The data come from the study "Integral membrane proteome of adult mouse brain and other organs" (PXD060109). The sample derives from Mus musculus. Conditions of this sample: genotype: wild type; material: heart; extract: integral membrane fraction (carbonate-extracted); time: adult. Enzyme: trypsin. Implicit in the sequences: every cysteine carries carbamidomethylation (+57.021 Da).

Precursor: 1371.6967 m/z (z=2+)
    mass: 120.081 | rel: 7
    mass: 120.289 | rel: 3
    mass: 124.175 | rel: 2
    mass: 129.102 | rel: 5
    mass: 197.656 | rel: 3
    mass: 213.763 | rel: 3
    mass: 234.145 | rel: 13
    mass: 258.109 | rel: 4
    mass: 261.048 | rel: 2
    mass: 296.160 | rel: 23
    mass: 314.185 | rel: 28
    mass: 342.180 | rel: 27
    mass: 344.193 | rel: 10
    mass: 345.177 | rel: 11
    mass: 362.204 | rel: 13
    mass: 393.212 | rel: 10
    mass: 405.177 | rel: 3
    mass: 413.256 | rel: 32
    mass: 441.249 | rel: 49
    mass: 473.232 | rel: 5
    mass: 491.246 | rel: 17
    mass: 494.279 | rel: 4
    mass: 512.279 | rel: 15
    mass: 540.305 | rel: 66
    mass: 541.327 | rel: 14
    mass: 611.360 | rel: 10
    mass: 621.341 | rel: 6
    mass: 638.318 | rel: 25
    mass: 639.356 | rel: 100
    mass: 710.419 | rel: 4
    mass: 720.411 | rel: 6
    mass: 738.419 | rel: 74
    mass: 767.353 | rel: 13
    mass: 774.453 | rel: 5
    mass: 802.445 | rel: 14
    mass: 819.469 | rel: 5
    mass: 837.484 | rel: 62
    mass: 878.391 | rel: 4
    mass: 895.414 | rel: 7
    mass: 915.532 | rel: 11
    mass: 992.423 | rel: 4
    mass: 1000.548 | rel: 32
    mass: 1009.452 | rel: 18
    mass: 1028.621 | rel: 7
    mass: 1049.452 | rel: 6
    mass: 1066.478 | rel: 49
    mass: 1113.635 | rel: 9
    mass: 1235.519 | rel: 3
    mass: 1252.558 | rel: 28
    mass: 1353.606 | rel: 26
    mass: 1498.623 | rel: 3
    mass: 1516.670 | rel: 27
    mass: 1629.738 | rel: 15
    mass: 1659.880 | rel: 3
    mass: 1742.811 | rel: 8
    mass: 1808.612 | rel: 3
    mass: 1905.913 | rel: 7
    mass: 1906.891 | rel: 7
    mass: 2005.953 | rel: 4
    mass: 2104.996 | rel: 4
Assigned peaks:
y(2) +SK	234.15
y(3) +Q	362.20
y(4) +E	491.25
y(5) +F	638.32
y(6) +E	767.35
y(7) +Q	895.41
y(8) +N	1009.45
y(9) +G	1066.48
y(10) +W	1252.56
y(11) +T	1353.61
y(12) +Y	1516.67
y(13) +I	1629.74
y(15) +YL	1905.91
b(3) +(+27.99)-VAP	296.16
b(4) +P	393.21
b(6) +FV	639.36
b(7) +V	738.42
b(8) +V	837.48
b(9) +Y	1000.55
b(10) +L	1113.64
y(1)-H2O	129.10
y(3)-H2O	344.19
y(3)-NH3	345.18
y(4)-H2O	473.23
y(7)-NH3	878.39
y(8)-NH3	992.42
y(9)-NH3	1049.45
y(10)-NH3	1235.52
b(6)-H2O	621.34
b(7)-H2O	720.41
b(8)-H2O	819.47
a(7)	710.42
QE internal	258.11
PPF internal	342.18
QEF internal	405.18
PPFV internal	441.25
immonium F	120.08
Best match: (+27.99)-VAPPFVVVYLIYTWGNQEFEQSK, highly likely, 90%
PTMs: formylation on the N-terminus
Molecular formula: C132H188N28O36
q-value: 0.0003
Protein's organism: Mus musculus
Neutral mass: 2741.379 Da
Order not fixed by the main ion series: V1-P3, F5-V6, S22-K23